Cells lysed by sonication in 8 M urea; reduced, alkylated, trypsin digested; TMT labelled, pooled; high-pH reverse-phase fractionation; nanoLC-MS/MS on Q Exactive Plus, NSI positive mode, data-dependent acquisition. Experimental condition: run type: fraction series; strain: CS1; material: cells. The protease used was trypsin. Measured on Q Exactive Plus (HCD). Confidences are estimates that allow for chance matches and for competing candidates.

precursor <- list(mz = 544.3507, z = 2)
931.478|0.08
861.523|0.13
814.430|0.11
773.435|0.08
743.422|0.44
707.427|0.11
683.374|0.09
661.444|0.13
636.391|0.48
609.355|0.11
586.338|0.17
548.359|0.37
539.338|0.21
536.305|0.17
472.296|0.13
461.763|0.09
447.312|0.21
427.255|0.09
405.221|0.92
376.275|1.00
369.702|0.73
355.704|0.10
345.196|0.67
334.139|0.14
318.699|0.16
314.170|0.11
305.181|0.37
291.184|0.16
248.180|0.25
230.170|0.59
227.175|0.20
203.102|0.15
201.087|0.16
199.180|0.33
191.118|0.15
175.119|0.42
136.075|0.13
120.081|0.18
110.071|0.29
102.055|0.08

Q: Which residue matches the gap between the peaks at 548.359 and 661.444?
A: gap=113.085; residue=leucine or isoleucine (L/I); residue mass=113.084

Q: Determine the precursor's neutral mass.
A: Applying (m/z − 1.00728) × 2 yields 1086.687 Da.

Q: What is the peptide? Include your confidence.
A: LIAEITAK[+229.1629]
Assignment confidence: 0.99

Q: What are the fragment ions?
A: 376.275: y(1), 230.170: intact tag, 548.359: y(3), 199.180: a(2), 447.312: y(2), 227.175: b(2), 861.523: y(6), 661.444: y(4), 314.170: int. IAE, 427.255: b(4), 102.055: immonium E